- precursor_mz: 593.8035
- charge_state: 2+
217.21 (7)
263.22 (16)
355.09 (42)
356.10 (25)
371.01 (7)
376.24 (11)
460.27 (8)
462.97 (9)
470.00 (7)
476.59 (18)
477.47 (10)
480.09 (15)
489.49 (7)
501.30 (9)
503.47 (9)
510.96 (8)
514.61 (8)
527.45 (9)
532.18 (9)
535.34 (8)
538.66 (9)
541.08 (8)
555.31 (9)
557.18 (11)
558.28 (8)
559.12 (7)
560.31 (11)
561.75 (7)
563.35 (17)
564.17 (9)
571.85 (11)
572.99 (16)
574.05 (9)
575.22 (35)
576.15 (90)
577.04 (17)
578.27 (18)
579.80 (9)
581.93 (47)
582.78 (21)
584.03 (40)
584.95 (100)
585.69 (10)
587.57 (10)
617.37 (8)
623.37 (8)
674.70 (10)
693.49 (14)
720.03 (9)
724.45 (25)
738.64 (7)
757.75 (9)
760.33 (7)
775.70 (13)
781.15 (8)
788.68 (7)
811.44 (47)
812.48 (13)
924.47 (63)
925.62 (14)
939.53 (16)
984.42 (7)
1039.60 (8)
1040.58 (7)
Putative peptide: FDLSTFLDTK
ID confidence: 99%
Modified residues: none | Monoisotopic mass: 1185.5918 Da | Error: +0.6 ppm | Bonds covered: 7 of 9 | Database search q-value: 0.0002 | Protein match: Geranylgeranyl diphosphate synthase (KP509_25G036500, A0A8T2RQR9) | Position in protein: 50-59 | Protein's organism: Ceratopteris richardii | Measured neutral mass: 1185.592 Da
Fragment ions: 623.37 (y5); 724.45 (y6 +T); 811.44 (y7 +S); 924.47 (y8 +L); 462.97 (y8^2); 1039.60 (y9 +D); 263.22 (b2 +FD); 376.24 (b3 +L); 939.53 (b8); 1040.58 (b9 +T); 584.95 (precursor-H2O^2); 812.48 (y7 M+1); 925.62 (y8 M+1)

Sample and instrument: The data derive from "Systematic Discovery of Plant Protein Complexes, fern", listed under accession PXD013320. Species of origin: Ceratopteris richardii. Conditions of this sample: run type: fraction series; material: frond extract; extract: native extract, size exclusion chromatography. The digestion used trypsin. The measurements were made on Orbitrap Fusion. Fragment tolerance: 0.5 m/z.